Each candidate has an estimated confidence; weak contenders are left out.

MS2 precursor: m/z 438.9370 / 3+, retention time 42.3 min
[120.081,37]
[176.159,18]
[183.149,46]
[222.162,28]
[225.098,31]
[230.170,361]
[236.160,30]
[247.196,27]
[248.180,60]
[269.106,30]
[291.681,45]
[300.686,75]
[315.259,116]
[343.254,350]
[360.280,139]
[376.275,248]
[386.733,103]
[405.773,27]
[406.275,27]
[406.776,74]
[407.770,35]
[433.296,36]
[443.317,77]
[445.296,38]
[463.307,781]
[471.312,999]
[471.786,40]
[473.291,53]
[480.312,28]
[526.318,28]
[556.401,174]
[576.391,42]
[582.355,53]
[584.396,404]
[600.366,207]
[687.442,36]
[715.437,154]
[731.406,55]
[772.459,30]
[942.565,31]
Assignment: (tmt)-IQIMHSK(tmt)
Assignment confidence: confident
Also possible: nothing close
Mods: a TMT 6/10/11-plex tag on the N-terminus and a TMT 6/10/11-plex tag on K7
Theoretical neutral mass: 1313.7895 Da
Precursor mass error: -0.3 ppm
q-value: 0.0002
Precursor neutral mass: 1313.789 Da
What each peak is: 471.31 is b2; 463.31 is y2; 584.40 is b3; 230.17 is whole tag; 343.25 is b1; 376.28 is y1; 600.37 is y3; 556.40 is a3; 715.44 is b4; 315.26 is a1; 443.32 is a2; 300.69 is y3^2; 731.41 is y4; 582.36 is y3-18; 291.68 is y3-18^2; 445.30 is y2-18; 687.44 is a4; 225.10 is int(HS); 269.11 is int(MH)

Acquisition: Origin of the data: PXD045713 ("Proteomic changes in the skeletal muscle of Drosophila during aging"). The material is from Drosophila melanogaster. Sample conditions: run type: fraction series; strain: w1118; material: thorax (skeletal muscle), male; mixed conditions: age 1 week and 8 weeks; fraction: 10. The digestion used trypsin. Mass spectrometer Orbitrap Fusion, fragmentation HCD.